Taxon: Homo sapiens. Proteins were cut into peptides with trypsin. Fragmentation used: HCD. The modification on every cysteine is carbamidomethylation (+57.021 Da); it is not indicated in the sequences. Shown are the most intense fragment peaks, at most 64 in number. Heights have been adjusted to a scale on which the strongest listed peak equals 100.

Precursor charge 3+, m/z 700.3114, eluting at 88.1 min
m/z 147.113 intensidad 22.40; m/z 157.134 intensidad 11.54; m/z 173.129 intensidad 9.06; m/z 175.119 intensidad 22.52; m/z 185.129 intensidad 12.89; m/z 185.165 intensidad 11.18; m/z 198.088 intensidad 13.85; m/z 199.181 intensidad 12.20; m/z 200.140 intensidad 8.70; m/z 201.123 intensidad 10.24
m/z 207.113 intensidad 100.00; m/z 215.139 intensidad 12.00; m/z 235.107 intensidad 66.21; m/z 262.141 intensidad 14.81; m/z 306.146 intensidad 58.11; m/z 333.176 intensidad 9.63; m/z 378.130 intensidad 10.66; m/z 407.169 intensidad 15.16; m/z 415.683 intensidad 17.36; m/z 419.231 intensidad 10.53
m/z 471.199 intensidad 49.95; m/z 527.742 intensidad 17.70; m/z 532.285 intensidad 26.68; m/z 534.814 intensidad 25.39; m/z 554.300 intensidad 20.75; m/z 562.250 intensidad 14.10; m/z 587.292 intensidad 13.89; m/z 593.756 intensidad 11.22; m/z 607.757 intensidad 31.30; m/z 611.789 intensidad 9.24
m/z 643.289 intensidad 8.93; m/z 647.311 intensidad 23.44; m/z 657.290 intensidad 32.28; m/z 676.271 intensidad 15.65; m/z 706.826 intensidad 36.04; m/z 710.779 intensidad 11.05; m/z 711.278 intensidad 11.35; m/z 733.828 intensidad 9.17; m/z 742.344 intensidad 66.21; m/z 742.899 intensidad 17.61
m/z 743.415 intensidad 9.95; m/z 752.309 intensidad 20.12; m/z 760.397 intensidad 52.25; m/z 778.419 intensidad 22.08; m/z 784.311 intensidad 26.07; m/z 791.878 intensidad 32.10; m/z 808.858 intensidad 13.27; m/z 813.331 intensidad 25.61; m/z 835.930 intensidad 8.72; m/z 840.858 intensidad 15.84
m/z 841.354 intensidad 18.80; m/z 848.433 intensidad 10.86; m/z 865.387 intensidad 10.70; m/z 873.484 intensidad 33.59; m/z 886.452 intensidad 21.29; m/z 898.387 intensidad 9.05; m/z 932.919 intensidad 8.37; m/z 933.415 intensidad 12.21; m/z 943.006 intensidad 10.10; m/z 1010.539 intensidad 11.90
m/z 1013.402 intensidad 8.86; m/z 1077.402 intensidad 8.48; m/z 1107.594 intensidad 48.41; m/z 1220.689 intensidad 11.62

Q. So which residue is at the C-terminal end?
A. K, lysine.

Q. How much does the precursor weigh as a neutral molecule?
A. Computed: 2097.912 Da. Method: (m/z − 1.00728) × 3.

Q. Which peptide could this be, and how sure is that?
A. SFALLFDDIDHNM(+15.99)CAADK
Posterior probability: 0.99

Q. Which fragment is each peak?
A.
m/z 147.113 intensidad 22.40 y(1); m/z 157.134 intensidad 11.54 unknown; m/z 173.129 intensidad 9.06 unknown; m/z 175.119 intensidad 22.52 unknown; m/z 185.129 intensidad 12.89 unknown; m/z 185.165 intensidad 11.18 unknown; m/z 198.088 intensidad 13.85 unknown; m/z 199.181 intensidad 12.20 unknown; m/z 200.140 intensidad 8.70 unknown; m/z 201.123 intensidad 10.24 unknown
m/z 207.113 intensidad 100.00 a(2); m/z 215.139 intensidad 12.00 unknown; m/z 235.107 intensidad 66.21 b(2); m/z 262.141 intensidad 14.81 y(2); m/z 306.146 intensidad 58.11 b(3); m/z 333.176 intensidad 9.63 y(3); m/z 378.130 intensidad 10.66 internal-FDD; m/z 407.169 intensidad 15.16 unknown; m/z 415.683 intensidad 17.36 unknown; m/z 419.231 intensidad 10.53 b(4)
m/z 471.199 intensidad 49.95 unknown; m/z 527.742 intensidad 17.70 unknown; m/z 532.285 intensidad 26.68 unknown; m/z 534.814 intensidad 25.39 unknown; m/z 554.300 intensidad 20.75 unknown; m/z 562.250 intensidad 14.10 unknown; m/z 587.292 intensidad 13.89 unknown; m/z 593.756 intensidad 11.22 unknown; m/z 607.757 intensidad 31.30 unknown; m/z 611.789 intensidad 9.24 unknown
m/z 643.289 intensidad 8.93 unknown; m/z 647.311 intensidad 23.44 unknown; m/z 657.290 intensidad 32.28 unknown; m/z 676.271 intensidad 15.65 unknown; m/z 706.826 intensidad 36.04 unknown; m/z 710.779 intensidad 11.05 y(12) 2+; m/z 711.278 intensidad 11.35 y(6); m/z 733.828 intensidad 9.17 unknown; m/z 742.344 intensidad 66.21 unknown; m/z 742.899 intensidad 17.61 unknown
m/z 743.415 intensidad 9.95 unknown; m/z 752.309 intensidad 20.12 y(13)-CH4SO 2+; m/z 760.397 intensidad 52.25 unknown; m/z 778.419 intensidad 22.08 unknown; m/z 784.311 intensidad 26.07 y(13) 2+; m/z 791.878 intensidad 32.10 unknown; m/z 808.858 intensidad 13.27 y(14)-CH4SO 2+; m/z 813.331 intensidad 25.61 unknown; m/z 835.930 intensidad 8.72 unknown; m/z 840.858 intensidad 15.84 y(14) 2+
m/z 841.354 intensidad 18.80 y(14) 2+ isotope; m/z 848.433 intensidad 10.86 unknown; m/z 865.387 intensidad 10.70 unknown; m/z 873.484 intensidad 33.59 unknown; m/z 886.452 intensidad 21.29 unknown; m/z 898.387 intensidad 9.05 y(8)-CH4SO; m/z 932.919 intensidad 8.37 y(16) 2+; m/z 933.415 intensidad 12.21 y(16) 2+ isotope; m/z 943.006 intensidad 10.10 unknown; m/z 1010.539 intensidad 11.90 unknown
m/z 1013.402 intensidad 8.86 unknown; m/z 1077.402 intensidad 8.48 y(9); m/z 1107.594 intensidad 48.41 unknown; m/z 1220.689 intensidad 11.62 unknown

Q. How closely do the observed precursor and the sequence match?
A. Calculated m/z 700.3118 implies an error of -0.6 ppm.

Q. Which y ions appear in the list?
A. y1, y2, y3, y6, y9, y12, y13, y14 and y16.

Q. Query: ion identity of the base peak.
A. What appears at m/z 207.113 is a(2), namely the first 2 residues (SF), charge 1+, minus CO.